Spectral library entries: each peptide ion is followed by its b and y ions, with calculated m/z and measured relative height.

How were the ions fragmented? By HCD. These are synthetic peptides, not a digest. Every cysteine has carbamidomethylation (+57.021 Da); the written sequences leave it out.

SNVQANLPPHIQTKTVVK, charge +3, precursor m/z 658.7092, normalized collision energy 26
147.113	53	y1
202.082	508	b2
301.151	228	b3
429.209	70	b4
500.246	70	b5
614.289	35	b6
624.377	999	y11^2+
680.919	158	y12^2+
727.373	88	b7
737.941	368	y13^2+
773.459	754	y14^2+
837.489	561	y15^2+
887.023	193	y16^2+
1247.747	88	y11

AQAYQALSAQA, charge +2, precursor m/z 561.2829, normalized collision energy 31
136.074	190	imm Y
200.103	999	b2
218.114	370	y2
271.140	310	b3
289.151	90	y3
376.183	140	y4
434.203	220	b4
489.267	60	y5
560.304	70	y6
562.262	140	b5
633.299	260	b6
688.362	40	y7
746.383	160	b7
833.415	70	b8

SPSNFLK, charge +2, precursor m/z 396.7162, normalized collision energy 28
147.113	120	y1
185.092	140	b2
260.197	50	y2
353.200	999	y6^2+
386.167	10	b4
407.265	40	y3
521.308	60	y4
533.235	20	b5
608.340	519	y5
705.393	130	y6

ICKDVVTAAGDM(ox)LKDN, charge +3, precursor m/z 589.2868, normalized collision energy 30
133.061	639	y1
248.088	200	y2
274.122	220	b2
308.660	50	b5^2+
318.655	110	y5^2+
376.183	539	y3
402.217	30	b3
404.679	230	y7^2+
408.718	200	b7^2+
440.197	410	y8^2+
444.236	340	b8^2+
475.716	110	y9^2+
479.755	80	b9^2+
489.267	330	y4
508.266	20	b10^2+
517.244	150	b4
526.240	60	y10^2+
565.779	80	b11^2+
616.312	330	b5
636.302	310	y5
639.297	30	b12^2+
715.381	290	b6
746.869	30	y14^2+
751.329	250	y6
808.351	999	y7
816.428	180	b7
826.885	60	y15^2+
879.388	559	y8
887.466	160	b8
950.425	210	y9
958.503	40	b9
1051.472	140	y10

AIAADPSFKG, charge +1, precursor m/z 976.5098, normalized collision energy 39
185.128	999	b2
204.134	779	y2
256.166	679	b3
327.203	80	b4
351.203	380	y3
438.235	270	y4
535.287	639	y5
626.314	10	b7
650.314	10	y6
792.389	20	y8

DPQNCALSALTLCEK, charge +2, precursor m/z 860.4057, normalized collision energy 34
147.113	330	y1
213.087	240	b2
276.155	160	y2
341.146	310	b3
436.186	999	y3
455.188	360	b4
461.239	30	y8^2+
549.270	519	y4
615.219	170	b5
650.318	639	y5
686.256	130	b6
763.402	320	y6
799.340	60	b7
802.892	40	y14^2+
834.439	270	y7
921.471	699	y8
1034.555	340	y9
1105.592	270	y10
1265.623	140	y11
1379.666	120	y12

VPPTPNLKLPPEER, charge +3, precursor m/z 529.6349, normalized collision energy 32
175.119	230	y1
197.128	260	b2
304.162	140	y2
314.158	360	y5^2+
529.324	639	b10^2+
530.257	260	y4
596.838	669	y10^2+
627.310	999	y5
647.362	170	y11^2+
695.888	669	y12^2+
740.394	280	y6
744.414	350	y13^2+
868.489	100	y7
1192.668	50	y10

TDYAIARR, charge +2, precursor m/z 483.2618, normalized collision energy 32
175.119	290	y1
217.082	140	b2
293.693	20	y5^2+
375.224	999	y6^2+
380.145	110	b3
402.257	70	y3
432.738	90	y7^2+
451.182	60	b4
515.341	80	y4
586.378	90	y5
791.405	60	b7
864.469	20	y7